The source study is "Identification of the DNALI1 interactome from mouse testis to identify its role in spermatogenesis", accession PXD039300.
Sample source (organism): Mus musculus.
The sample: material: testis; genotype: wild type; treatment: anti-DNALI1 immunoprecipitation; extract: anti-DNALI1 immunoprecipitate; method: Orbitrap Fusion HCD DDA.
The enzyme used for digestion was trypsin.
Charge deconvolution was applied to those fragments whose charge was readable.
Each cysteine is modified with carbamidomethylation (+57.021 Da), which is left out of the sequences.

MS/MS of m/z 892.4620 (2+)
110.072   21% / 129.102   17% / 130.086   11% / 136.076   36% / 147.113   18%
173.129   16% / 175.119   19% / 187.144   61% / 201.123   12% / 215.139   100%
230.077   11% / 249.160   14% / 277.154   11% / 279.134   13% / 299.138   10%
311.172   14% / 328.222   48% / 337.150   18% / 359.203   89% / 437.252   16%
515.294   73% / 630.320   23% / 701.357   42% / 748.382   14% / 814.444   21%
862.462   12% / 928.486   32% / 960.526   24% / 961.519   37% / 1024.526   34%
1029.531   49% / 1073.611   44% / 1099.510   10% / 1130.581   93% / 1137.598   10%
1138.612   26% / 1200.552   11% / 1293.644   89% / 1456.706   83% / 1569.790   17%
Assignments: none
Best match: no reliable match
Observed mass: 1782.909 Da